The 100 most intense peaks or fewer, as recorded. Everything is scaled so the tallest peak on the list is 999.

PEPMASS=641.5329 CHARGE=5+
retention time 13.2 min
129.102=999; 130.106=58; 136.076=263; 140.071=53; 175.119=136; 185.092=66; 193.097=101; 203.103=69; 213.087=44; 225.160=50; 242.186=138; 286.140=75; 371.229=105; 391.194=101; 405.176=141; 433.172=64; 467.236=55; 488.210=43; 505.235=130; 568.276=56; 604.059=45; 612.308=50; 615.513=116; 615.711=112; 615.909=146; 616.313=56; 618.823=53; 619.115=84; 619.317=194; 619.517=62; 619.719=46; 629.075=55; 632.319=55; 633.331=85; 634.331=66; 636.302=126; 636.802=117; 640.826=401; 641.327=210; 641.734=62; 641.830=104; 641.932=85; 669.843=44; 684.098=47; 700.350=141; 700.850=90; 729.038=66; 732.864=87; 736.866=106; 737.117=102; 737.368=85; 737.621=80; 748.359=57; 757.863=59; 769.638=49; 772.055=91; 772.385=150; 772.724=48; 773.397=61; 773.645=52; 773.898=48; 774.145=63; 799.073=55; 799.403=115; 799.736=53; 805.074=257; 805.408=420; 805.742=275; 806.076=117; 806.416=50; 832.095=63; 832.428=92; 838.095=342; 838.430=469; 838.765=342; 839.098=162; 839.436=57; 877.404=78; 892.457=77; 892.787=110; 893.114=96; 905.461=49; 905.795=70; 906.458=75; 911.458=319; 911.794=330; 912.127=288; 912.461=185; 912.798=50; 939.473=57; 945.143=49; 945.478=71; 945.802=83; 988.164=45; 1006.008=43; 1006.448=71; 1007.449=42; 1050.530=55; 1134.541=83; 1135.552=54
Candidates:
1. LKETGYVVERPSTTKDKHKEEDKNSER (99%)
Monoisotopic mass: 3202.6218 Da
Precursor error: +2.0 ppm
Organism: Homo sapiens
Order not shown by the fragments: L1-K2, R10-K15, S25-E26
Marked peaks:
m/z 136.08: Y immonium
m/z 175.12: y1
m/z 225.16: b2-NH3
m/z 242.19: b2
m/z 286.14: int PST
m/z 371.23: b3
m/z 391.19: y3
m/z 467.24: y11+++
m/z 488.21: y4-NH3
m/z 505.24: y4
m/z 616.31: y5-NH3
m/z 633.33: y5
m/z 634.33: y5 M+1
m/z 636.30: y10++
m/z 636.80: y10++ M+1
m/z 700.35: y11++
m/z 700.85: y11++ M+1
m/z 729.04: y18+++
m/z 748.36: y6
m/z 757.86: y12++
m/z 772.06: y19+++
m/z 772.39: y19+++ M+1
m/z 772.72: y19+++ M+2
m/z 805.07: y20+++
m/z 805.41: y20+++ M+1
m/z 805.74: y20+++ M+2
m/z 806.08: y20+++ M+3
m/z 838.10: y21+++
m/z 838.43: y21+++ M+1
m/z 838.77: y21+++ M+2
m/z 839.10: y21+++ M+3
m/z 877.40: y7
m/z 892.46: y22+++
m/z 892.79: y22+++ M+1
m/z 893.11: y22+++ M+2
m/z 911.46: y23+++
m/z 911.79: y23+++ M+1
m/z 912.13: y23+++ M+2
m/z 912.46: y23+++ M+3
m/z 945.14: y24+++
m/z 945.48: y24+++ M+1
m/z 988.16: y25+++
m/z 1006.01: y17-H2O++
m/z 1006.45: y8
m/z 1007.45: y8 M+1
m/z 1134.54: y9
m/z 1135.55: y9 M+1

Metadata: Origin (species): Homo sapiens. Conditions of this sample: clinical group: histologically normal; time: fetal; material: ovary; extract: basic reversed-phase peptide fractionation; method: basic reversed-phase fractionation, LTQ Orbitrap Elite; fraction: 18. Proteins were subjected to digestion with trypsin. Fragmentation = HCD.